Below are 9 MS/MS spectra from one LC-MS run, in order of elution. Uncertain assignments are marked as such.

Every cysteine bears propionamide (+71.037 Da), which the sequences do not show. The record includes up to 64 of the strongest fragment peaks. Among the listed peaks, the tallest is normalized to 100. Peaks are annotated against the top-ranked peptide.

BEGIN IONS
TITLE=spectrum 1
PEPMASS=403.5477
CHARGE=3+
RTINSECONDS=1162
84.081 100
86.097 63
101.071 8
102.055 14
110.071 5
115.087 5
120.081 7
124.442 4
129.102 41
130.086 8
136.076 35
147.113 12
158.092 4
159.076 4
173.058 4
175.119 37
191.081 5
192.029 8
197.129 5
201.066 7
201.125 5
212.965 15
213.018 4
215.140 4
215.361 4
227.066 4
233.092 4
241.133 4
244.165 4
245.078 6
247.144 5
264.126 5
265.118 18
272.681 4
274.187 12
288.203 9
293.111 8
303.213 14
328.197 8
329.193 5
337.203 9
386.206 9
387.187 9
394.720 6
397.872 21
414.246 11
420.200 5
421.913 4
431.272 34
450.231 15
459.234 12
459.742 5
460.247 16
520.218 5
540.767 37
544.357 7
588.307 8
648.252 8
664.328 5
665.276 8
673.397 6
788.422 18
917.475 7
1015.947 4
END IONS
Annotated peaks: 84.08 = K-NH3 immonium | 86.10 = L/I immonium | 102.06 = E immonium | 136.08 = Y immonium | 158.09 = y1-NH3 | 175.12 = y1 | 227.07 = internal ED-H2O | 245.08 = internal ED | 265.12 = internal YE-CO | 272.68 = y4(2+) | 293.11 = internal YE | 328.20 = y5-H2O(2+) | 337.20 = y5(2+) | 386.21 = y6-NH3(2+) | 394.72 = y6(2+) | 397.87 = parent-NH3(3+) | 414.25 = y3-NH3 | 431.27 = y3 | 450.23 = y7-H2O(2+) | 459.23 = y7(2+) | 540.77 = y8(2+) | 544.36 = y4 | 648.25 = b5-NH3 | 665.28 = b5 | 673.40 = y5 | 788.42 = y6 | 917.48 = y7
Ranked matches:
* KYEDEINK[Methyl]R - toss-up, 50%

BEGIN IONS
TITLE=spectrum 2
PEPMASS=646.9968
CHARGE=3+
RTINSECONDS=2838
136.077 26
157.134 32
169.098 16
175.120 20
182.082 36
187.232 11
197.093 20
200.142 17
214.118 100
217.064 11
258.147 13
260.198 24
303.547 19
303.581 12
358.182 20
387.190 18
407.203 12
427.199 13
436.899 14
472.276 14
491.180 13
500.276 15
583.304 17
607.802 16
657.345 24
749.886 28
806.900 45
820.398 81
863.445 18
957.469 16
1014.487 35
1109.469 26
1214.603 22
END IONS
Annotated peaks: 175.12 = y1 | 197.09 = b2-NH3 | 214.12 = b2 | 258.15 = internal AVS | 607.80 = y12(2+) | 657.35 = y13(2+) | 749.89 = y16(2+) | 806.90 = y17(2+) | 820.40 = y8 | 863.45 = y18(2+) | 957.47 = y9 | 1014.49 = y10 | 1214.60 = y12
Ranked matches:
* VNINGGAVSLGHPIGM[Dioxidation]SGAR - long shot, 35%

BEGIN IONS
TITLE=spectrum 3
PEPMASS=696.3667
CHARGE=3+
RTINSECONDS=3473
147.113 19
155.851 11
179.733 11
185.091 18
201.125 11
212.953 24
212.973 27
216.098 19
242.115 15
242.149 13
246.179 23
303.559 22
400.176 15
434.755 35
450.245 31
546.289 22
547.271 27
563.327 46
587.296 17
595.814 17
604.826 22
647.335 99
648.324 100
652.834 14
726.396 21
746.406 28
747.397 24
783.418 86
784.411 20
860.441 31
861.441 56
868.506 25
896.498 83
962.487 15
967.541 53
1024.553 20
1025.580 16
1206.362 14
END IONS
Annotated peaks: 147.11 = y1 | 201.13 = internal VT | 242.15 = b3 | 246.18 = y2 | 450.25 = b5 | 546.29 = y5 | 563.33 = b6 | 587.30 = y12-H2O(2+) | 604.83 = b13-H2O(2+) | 647.34 = y6 | 652.83 = y13(2+) | 726.40 = b7 | 746.41 = y7 | 783.42 = b8 | 861.44 = y8 | 868.51 = a9 | 896.50 = b9 | 962.49 = y9 | 967.54 = b10 | 1024.55 = b11
Ranked matches:
* AGIAHLYGIAGTTN[Deamidated]VTGDQVK - toss-up, 55%
* AGIAHLYGIAGTTNVTGDQVK as its M+1 isotope - long shot, 35%

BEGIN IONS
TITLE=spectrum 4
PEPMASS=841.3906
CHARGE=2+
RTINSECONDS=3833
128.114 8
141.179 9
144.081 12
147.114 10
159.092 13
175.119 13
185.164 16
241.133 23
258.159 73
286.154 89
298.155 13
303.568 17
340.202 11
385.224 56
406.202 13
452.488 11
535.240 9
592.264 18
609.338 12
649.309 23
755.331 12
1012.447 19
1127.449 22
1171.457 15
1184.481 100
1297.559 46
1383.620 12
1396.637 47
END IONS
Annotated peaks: 159.09 = W immonium | 175.12 = y1 | 258.16 = a2 | 286.15 = b2 | 385.22 = b3 | 406.20 = y4 | 535.24 = y5 | 592.26 = y6 | 755.33 = y7 | 1012.45 = y9 | 1127.45 = y10 | 1184.48 = y11 | 1297.56 = y12 | 1396.64 = y13
Ranked matches:
* WVVIGDE[Methyl]NYGEGSSR - very likely, 85%
Elemental formula: C73H108N20O26 | Backbone bonds with an ion: 10 of 14 | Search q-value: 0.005 | Source protein: Aconitate hydratase, mitochondrial (ACO2, P20004) | Species: Bos taurus | Stretches of unproven order: W1-V2, E7-N8, G12-S14

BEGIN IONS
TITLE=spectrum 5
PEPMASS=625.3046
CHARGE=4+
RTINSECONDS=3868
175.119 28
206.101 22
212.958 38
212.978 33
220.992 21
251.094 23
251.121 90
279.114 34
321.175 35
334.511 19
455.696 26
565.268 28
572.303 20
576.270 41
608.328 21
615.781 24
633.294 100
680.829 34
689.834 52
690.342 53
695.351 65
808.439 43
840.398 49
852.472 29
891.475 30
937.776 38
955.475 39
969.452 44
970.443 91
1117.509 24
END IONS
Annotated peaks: 321.18 = y3 | 455.70 = b8(2+) | 576.27 = b10(2+) | 608.33 = y6 | 633.29 = b11(2+) | 680.83 = b12-H2O(2+) | 689.83 = b12(2+) | 690.34 = b12(2+) isotope | 695.35 = y7 | 808.44 = y8 | 891.48 = y9-CH4SO | 955.48 = y9
Ranked matches:
* EKNQDHSALQNLYM[Oxidation]LSSTVSSK as its M+2 isotope - very likely, 90%
Elemental formula: C104H170N30O39S | Backbone bonds with an ion: 9 of 21 | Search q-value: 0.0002 | Source protein: PGM2 protein (PGM2, A6QQ11) | Species: Bos taurus | Stretches of unproven order: E1-A8, L9-Q10, S17-V19, S20-K22

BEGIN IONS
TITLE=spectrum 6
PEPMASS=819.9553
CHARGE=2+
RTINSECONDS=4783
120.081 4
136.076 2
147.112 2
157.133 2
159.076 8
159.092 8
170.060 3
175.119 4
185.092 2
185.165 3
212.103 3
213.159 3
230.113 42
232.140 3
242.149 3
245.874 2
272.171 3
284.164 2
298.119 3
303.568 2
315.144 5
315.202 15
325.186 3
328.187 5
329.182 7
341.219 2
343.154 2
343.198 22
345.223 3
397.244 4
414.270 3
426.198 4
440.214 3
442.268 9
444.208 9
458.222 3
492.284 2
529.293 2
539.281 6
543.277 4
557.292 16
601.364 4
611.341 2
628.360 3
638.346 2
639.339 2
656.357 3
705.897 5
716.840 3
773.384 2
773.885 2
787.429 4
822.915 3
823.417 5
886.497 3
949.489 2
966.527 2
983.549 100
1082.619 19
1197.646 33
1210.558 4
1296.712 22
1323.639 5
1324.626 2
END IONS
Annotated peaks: 159.08 = b2 | 175.12 = y1 | 185.17 = internal IV-CO | 212.10 = b3-H2O | 213.16 = internal IV | 230.11 = b3 | 232.14 = y2 | 242.15 = internal GAI | 315.20 = a4 | 325.19 = b4-H2O | 328.19 = internal IVD | 341.22 = internal GAIV | 343.20 = b4 | 345.22 = y3 | 414.27 = a5 | 442.27 = b5 | 492.28 = y9(2+) | 539.28 = b6-H2O | 557.29 = b6 | 601.36 = y5 | 638.35 = b7-H2O | 656.36 = b7 | 787.43 = y7 | 886.50 = y8 | 966.53 = y9-NH3 | 983.55 = y9 | 1082.62 = y10 | 1197.65 = y11 | 1296.71 = y12
Ranked matches:
* TGAIVDVPVGEE[Methyl]LLGR - very likely, 85%
Elemental formula: C72H123N19O24 | Backbone bonds with an ion: 12 of 15 | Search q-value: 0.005 | Source protein: ATP synthase F(1) complex subunit alpha, mitochondrial (ATP5F1A, P19483) | Species: Bos taurus | Stretches of unproven order: T1-G2, G10-E11, E12-L13

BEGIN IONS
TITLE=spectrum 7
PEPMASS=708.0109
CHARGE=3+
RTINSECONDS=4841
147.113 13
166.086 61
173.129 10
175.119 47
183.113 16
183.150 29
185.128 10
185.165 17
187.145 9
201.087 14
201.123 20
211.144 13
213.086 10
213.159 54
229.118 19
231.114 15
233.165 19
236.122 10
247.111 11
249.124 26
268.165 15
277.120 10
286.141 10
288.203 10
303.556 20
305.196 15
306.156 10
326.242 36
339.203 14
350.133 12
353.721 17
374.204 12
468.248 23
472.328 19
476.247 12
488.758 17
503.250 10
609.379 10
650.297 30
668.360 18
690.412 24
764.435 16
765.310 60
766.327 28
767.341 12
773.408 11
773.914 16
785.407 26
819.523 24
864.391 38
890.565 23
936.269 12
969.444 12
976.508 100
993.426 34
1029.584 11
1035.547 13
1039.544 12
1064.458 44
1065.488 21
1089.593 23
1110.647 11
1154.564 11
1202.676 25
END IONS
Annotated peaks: 175.12 = y1 | 249.12 = a2 | 268.17 = internal PGL | 277.12 = b2 | 339.20 = internal PGLA | 468.25 = internal PGLAE | 476.25 = y4 | 650.30 = y5 | 765.31 = y6 | 864.39 = y7 | 993.43 = y8 | 1039.54 = b10-H2O | 1064.46 = y9
Ranked matches:
* EFPGLAEVTIAEVDCTAER as its M+1 isotope - very likely, 90%
Elemental formula: C91H145N23O33S | Backbone bonds with an ion: 8 of 18 | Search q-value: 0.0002 | Source protein: Thioredoxin domain-containing protein 5 (TXNDC5, A0A3Q1LUG9) | Species: Bos taurus | Stretches of unproven order: E1-F2, P3-I10, T16-E18

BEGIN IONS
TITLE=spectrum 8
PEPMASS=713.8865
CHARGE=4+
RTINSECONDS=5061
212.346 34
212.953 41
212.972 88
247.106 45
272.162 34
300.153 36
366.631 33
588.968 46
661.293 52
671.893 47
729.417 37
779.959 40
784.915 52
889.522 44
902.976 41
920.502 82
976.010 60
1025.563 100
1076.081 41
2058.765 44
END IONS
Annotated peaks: 247.11 = b2 | 671.89 = y13(2+) | 729.42 = y14(2+) | 889.52 = y9 | 902.98 = y17-NH3(2+) | 976.01 = y18(2+) | 1025.56 = y19(2+)
Ranked matches:
* VM[Oxidation]GALNTVVENLHDPEKVSSVLSLVGK as its M+1 isotope - toss-up, 60%

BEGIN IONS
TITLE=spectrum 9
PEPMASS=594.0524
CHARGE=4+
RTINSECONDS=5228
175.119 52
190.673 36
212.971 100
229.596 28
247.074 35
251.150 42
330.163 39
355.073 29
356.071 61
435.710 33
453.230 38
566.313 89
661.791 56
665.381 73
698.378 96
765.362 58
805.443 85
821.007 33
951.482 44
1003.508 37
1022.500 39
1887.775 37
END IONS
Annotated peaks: 175.12 = y1 | 251.15 = b2 | 453.23 = b4 | 566.31 = b5 | 665.38 = b6 | 765.36 = y5 | 951.48 = y7 | 1022.50 = y8
Ranked matches:
* HLMALVMDPLQTASVQWFER as its M+1 isotope - very likely, 90%
Elemental formula: C107H166N28O29S2 | Backbone bonds with an ion: 8 of 19 | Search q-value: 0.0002 | Source protein: Adenylosuccinate lyase (ADSL, A3KN12) | Species: Bos taurus | Stretches of unproven order: H1-L2, M3-A4, M7-T12, S14-V15, Q16-E19

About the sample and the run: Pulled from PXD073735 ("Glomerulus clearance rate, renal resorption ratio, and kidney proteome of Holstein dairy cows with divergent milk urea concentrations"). The sample under study is from Bos taurus. Recorded for this sample: strain: German Holstein; material: kidney cortex and medulla; medium: total mixed ration, 15% crude protein. Protease for the digest: trypsin. The spectra were recorded on Q Exactive HF.